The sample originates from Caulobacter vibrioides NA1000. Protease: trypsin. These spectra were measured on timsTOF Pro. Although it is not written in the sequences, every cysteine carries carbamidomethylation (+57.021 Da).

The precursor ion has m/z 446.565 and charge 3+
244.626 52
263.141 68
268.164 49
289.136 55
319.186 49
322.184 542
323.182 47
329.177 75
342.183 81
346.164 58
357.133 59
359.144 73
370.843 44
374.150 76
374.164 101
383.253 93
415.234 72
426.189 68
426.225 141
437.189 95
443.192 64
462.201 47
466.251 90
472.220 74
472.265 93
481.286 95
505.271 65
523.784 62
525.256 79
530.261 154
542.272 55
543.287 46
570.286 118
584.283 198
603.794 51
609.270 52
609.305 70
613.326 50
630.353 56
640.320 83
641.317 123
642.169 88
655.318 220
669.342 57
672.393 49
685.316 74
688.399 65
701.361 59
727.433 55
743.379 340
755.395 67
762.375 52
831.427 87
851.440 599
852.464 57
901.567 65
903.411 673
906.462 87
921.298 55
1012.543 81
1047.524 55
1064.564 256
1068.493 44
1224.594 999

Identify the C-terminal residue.
That is arginine (R).

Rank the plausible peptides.
- LCGRPVAFDFR (confidence 99%)

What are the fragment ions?
m/z 1224.594: y10
m/z 851.440: y7
m/z 322.184: y2
m/z 1064.564: y9
m/z 655.318: y5
m/z 584.283: y4
m/z 530.261: internal PVAFD
m/z 426.225: y7 2+
m/z 342.183: b6 2+
m/z 415.234: internal PVAF
m/z 523.784: y9-H2O 2+
m/z 669.342: parent 2+
m/z 1047.524: y9-NH3
m/z 603.794: y10-H2O 2+
m/z 268.164: internal PVA